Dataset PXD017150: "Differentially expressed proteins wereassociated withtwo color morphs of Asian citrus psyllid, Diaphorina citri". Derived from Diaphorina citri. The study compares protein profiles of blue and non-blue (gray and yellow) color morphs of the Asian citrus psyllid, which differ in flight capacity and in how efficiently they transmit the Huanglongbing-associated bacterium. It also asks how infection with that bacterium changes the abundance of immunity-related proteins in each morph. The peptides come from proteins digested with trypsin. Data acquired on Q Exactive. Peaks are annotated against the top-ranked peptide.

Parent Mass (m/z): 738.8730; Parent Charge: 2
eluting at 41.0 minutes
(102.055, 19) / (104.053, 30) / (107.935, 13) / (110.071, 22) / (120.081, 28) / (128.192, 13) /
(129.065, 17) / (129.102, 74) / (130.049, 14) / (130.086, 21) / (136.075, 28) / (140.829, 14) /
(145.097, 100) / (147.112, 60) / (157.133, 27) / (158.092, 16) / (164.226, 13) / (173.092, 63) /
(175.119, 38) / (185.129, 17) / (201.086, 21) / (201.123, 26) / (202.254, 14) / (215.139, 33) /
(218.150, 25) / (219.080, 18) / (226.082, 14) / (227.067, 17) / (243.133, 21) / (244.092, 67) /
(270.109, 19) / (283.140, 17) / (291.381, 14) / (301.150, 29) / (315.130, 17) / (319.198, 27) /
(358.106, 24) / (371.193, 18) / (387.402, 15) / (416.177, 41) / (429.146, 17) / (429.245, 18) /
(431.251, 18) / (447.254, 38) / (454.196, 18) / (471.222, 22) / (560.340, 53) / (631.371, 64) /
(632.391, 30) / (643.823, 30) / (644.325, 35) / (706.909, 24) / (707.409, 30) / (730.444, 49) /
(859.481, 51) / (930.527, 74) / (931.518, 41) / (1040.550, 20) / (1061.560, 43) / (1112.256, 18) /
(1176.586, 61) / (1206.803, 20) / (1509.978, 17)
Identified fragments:
mz,ion
147.112,y1 +K
218.150,y2 +A
319.198,y3 +T
447.254,y4 +Q
560.340,y5 +I
631.371,y6 +A
730.444,y7 +V
859.481,y8 +E
930.527,y9 +A
1061.560,y10 +M
1176.586,y11 +D
173.092,b2 +TA
301.150,b3 +Q
416.177,b4 +D
129.102,y1-H2O
130.086,y1-NH3
201.123,y2-NH3
429.245,y4-H2O
643.823,y12-H2O++
644.325,y12-NH3++
283.140,b3-H2O
145.097,a2
157.133,internal AI-CO
185.129,internal AI
201.086,internal AE
244.092,internal QD
315.130,internal AQD
371.193,internal AEVA
102.055,imm(E)
104.053,imm(M)
Assignment: TAQDMAEVAIQTAK, 99%
Molecular formula: C61H105N17O23S
Monoisotopic mass: 1475.7290 Da
Matched intensity: 64%
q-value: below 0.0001
Measured neutral mass: 1475.731 Da
Residues the ladder does not order: T1-A2